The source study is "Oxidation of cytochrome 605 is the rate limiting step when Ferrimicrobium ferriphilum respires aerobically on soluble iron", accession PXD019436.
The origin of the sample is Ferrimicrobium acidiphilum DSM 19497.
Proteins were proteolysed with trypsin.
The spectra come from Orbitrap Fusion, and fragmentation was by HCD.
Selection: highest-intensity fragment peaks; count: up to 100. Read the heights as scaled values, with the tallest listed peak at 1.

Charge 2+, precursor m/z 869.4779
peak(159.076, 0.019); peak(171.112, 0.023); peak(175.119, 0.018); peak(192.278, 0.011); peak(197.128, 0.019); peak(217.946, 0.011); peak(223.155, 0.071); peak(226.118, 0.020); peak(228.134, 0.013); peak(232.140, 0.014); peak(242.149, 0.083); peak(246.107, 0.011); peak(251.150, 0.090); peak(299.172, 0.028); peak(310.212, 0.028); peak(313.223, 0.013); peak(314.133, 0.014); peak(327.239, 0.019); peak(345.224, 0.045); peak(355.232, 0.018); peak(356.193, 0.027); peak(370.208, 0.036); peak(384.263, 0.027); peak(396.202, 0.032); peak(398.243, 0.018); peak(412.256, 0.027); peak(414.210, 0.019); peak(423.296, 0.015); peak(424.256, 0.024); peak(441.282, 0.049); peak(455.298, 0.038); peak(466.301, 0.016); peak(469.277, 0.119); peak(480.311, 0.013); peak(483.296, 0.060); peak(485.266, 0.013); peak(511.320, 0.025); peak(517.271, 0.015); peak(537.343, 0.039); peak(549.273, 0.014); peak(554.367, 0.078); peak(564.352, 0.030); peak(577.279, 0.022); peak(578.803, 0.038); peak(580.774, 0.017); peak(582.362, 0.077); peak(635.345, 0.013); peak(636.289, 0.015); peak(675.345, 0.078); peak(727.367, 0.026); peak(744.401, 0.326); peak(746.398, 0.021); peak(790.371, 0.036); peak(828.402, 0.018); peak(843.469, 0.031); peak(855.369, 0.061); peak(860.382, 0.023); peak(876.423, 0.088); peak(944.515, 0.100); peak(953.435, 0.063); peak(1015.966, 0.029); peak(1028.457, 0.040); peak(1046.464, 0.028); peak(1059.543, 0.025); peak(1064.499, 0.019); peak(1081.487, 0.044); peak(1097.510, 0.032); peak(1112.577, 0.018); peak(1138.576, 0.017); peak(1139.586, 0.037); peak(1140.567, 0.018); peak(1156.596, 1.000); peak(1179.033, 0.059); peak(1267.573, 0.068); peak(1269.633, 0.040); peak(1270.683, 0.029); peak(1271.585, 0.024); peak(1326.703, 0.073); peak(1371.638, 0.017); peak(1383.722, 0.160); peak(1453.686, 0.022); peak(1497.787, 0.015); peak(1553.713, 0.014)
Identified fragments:
* 159.076 = int GT
* 171.112 = b2
* 175.119 = y1
* 197.128 = int VP
* 228.134 = int LGG
* 242.149 = b3
* 299.172 = int ALGG
* 314.133 = int PDT
* 327.239 = a4
* 355.232 = b4
* 384.263 = a5
* 412.256 = b5
* 441.282 = a6
* 469.277 = b6
* 554.367 = a7
* 564.352 = b7-H2O
* 578.803 = y11^2+
* 582.362 = b7
* 635.345 = y12^2+
* 727.367 = y7-NH3
* 744.401 = y7
* 843.469 = y8
* 944.515 = y9
* 1059.543 = y10
* 1138.576 = y11-H2O
* 1156.596 = y11
* 1326.703 = y13
* 1383.722 = y14
Assignment: VAALGGLPDTVPGTTVNR
ID confidence: 99%
Could also be: none close
Precursor error: -0.5 ppm
Protein's organism: Ferrimicrobium acidiphilum
Observed mass: 1736.941 Da
Cleavage: one end was not made by the enzyme
Residues whose order the peaks leave open: V1-A2, P12-N17